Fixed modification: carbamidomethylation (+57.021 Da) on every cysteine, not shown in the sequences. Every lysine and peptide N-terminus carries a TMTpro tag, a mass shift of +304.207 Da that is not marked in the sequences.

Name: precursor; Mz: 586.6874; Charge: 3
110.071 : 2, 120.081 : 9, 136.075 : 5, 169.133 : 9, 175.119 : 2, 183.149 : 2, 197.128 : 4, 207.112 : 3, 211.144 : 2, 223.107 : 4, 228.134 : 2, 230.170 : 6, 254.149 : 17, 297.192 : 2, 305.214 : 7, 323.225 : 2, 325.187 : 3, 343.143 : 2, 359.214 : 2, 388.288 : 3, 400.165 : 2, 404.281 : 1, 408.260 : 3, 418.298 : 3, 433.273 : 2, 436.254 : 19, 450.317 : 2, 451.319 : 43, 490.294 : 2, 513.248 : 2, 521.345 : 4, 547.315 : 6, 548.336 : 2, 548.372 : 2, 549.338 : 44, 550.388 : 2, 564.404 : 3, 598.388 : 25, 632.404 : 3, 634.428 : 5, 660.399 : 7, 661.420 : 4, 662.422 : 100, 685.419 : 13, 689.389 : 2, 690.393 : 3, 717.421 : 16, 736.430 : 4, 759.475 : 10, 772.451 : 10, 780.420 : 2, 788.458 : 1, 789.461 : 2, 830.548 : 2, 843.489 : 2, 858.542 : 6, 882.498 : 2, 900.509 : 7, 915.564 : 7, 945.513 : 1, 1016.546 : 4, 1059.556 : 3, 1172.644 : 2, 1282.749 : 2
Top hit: MILPVGASSFK
Estimated confidence: high
Alternative assignments: none
Mods: only the fixed ones
Molecular formula: C69[13C]14H138N14[15N]4O20S
Theoretical neutral mass: 1757.0407 Da
Bonds covered: 10 of 10
Protein match: Beta-enolase (Eno3, P21550)
Protein positions: 169-179
Measured neutral mass: 1757.040 Da
Residues the ladder does not order: none
Fragment matches:
110.071 : 2 [?], 120.081 : 9 [Imm-F], 136.075 : 5 [?], 169.133 : 9 [int PV-CO], 175.119 : 2 [?], 183.149 : 2 [int LP-CO], 197.128 : 4 [int PV], 207.112 : 3 [?], 211.144 : 2 [int LP], 223.107 : 4 [?], 228.134 : 2 [int VGA], 230.170 : 6 [?], 254.149 : 17 [int PVG], 297.192 : 2 [?], 305.214 : 7 [whole tag], 323.225 : 2 [?], 325.187 : 3 [int PVGA], 343.143 : 2 [?], 359.214 : 2 [?], 388.288 : 3 [?], 400.165 : 2 [?], 404.281 : 1 [?], 408.260 : 3 [a(1)], 418.298 : 3 [?], 433.273 : 2 [?], 436.254 : 19 [b(1)], 450.317 : 2 [?], 451.319 : 43 [y(1)], 490.294 : 2 [?], 513.248 : 2 [?], 521.345 : 4 [a(2)], 547.315 : 6 [?], 548.336 : 2 [?], 548.372 : 2 [?], 549.338 : 44 [b(2)], 550.388 : 2 [?], 564.404 : 3 [?], 598.388 : 25 [y(2)], 632.404 : 3 [?], 634.428 : 5 [a(3)], 660.399 : 7 [?], 661.420 : 4 [?], 662.422 : 100 [b(3)], 685.419 : 13 [y(3)], 689.389 : 2 [?], 690.393 : 3 [?], 717.421 : 16 [?], 736.430 : 4 [?], 759.475 : 10 [b(4)], 772.451 : 10 [y(4)], 780.420 : 2 [?], 788.458 : 1 [?], 789.461 : 2 [?], 830.548 : 2 [a(5)], 843.489 : 2 [y(5)], 858.542 : 6 [b(5)], 882.498 : 2 [y(6)-H2O], 900.509 : 7 [y(6)], 915.564 : 7 [b(6)], 945.513 : 1 [?], 1016.546 : 4 [?], 1059.556 : 3 [?], 1172.644 : 2 [?], 1282.749 : 2 [?]

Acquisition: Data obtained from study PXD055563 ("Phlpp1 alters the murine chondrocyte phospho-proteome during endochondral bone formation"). This sample is of Mus musculus origin. Conditions of this sample: material: chondrocytes; extract: total protein (unenriched); fraction: 01. The enzyme used for digestion was trypsin. MS instrument: Orbitrap Fusion Lumos.